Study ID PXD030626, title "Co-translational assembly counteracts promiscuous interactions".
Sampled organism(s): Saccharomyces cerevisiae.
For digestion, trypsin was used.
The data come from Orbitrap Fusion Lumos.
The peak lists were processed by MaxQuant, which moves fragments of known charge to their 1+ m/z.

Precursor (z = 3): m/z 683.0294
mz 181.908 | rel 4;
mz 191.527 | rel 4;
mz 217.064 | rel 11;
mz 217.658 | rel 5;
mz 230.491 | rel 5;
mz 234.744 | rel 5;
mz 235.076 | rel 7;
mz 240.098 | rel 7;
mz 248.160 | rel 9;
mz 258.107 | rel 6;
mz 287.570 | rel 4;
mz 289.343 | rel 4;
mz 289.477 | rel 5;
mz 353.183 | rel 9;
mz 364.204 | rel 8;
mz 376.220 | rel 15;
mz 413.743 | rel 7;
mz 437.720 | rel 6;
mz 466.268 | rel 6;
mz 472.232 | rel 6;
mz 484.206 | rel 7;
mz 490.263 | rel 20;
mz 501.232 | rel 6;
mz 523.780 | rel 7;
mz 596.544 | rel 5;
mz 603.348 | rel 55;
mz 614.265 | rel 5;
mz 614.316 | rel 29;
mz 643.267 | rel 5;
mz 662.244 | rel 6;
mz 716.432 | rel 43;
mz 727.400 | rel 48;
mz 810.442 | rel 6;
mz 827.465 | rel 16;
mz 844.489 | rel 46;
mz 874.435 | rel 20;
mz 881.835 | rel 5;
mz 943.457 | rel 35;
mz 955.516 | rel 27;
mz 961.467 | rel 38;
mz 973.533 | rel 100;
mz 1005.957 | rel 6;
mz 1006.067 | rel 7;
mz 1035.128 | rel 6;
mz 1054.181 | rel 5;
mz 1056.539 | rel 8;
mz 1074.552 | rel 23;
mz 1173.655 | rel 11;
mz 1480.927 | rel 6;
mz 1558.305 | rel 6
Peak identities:
ion	m/z
y2+ +TK	248.16
y4+ +GA	376.22
y5+ +N	490.26
y6+ +L	603.35
y7+ +L	716.43
y8+ +Q	844.49
y9+ +E	973.53
y11+ +SI	1173.66
b4+	501.23
b5+ +I	614.32
b6+ +L	727.40
b6++	364.20
b7+ +M[+15.9949]	874.44
b7++	437.72
b8+ +S	961.47
b9+ +I	1074.55
y8-NH3+	827.47
y8-H2O++	413.74
y9-H2O+	955.52
b4-NH3+	484.21
b7-CH4SO+	810.44
b8-H2O+	943.46
b8-H2O++	472.23
b9-H2O+	1056.54
M[+15.9949]S-H2O internal	217.06
M[+15.9949]S internal	235.08
EQ-H2O internal	240.10
EQ internal	258.11
Likeliest peptide: KEENILM[+15.9949]SIEQLLNGATK
Certainty: 99%
PTMs: oxidation on M7
Molecular formula: C87H151N23O31S
Calculated monoisotopic mass: 2046.0667 Da
Matched intensity: 84%
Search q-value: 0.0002
From protein: Nucleoporin NIC96 (NIC96, P34077)
Location: 117-134
Taxon: Saccharomyces cerevisiae
Order taken from the database: K1-N4, G15-A16, T17-K18